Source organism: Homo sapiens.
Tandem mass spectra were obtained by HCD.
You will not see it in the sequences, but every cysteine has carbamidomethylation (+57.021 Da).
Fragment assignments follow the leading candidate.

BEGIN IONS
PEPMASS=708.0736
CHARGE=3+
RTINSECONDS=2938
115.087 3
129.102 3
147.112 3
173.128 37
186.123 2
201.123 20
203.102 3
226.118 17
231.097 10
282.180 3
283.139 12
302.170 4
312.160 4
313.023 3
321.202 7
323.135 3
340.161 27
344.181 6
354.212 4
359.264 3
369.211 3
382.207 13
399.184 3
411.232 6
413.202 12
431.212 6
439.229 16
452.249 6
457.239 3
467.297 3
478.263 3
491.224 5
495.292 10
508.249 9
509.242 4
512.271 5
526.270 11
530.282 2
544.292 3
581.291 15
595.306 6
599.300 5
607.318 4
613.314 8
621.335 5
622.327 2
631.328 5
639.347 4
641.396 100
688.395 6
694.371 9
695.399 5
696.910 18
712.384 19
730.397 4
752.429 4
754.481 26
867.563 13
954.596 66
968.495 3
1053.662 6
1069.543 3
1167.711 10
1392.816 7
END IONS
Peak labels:
m/z 147.112: y1 +K
m/z 359.264: y3 +VI
m/z 641.396: y6 +PGQ
m/z 321.202: y6^2
m/z 754.481: y7 +L
m/z 867.563: y8 +L
m/z 954.596: y9 +S
m/z 1053.662: y10 +V
m/z 1167.711: y11 +N
m/z 1392.816: y13 +PQ
m/z 696.910: y13^2
m/z 201.123: b2 +TV
m/z 302.170: b3 +T
m/z 431.212: b4 +E
m/z 544.292: b5 +L
m/z 631.328: b6 +S
m/z 730.397: b7 +V
m/z 1069.543: b10 +PQN
m/z 129.102: y1-H2O
m/z 688.395: y13-NH3^2
m/z 413.202: b4-H2O
m/z 613.314: b6-H2O
m/z 712.384: b7-H2O
m/z 173.128: a2
m/z 203.102: internal TE-CO
m/z 226.118: internal PQ
m/z 231.097: internal TE
m/z 283.139: internal PGQ
m/z 340.161: internal PQN
m/z 344.181: internal TEL
m/z 382.207: internal PGQV
m/z 439.229: internal VPQN
m/z 495.292: internal PGQVI
m/z 639.347: internal PQNVSL
Leading candidate: TVTELSVPQNVSLLPGQVIK
Probability: 99%
Also possible: none
Modifications: none
Calculated monoisotopic mass: 2121.2045 Da
Error: -2.6 ppm
Backbone bonds with an ion: 14 of 19
Protein: Signal-transducing adaptor protein 1 (STAP1, Q9ULZ2)
Species: Homo sapiens
Precursor neutral mass: 2121.199 Da
Stretches of unproven order: T1-V2, P8-Q9, P15-Q17, V18-I19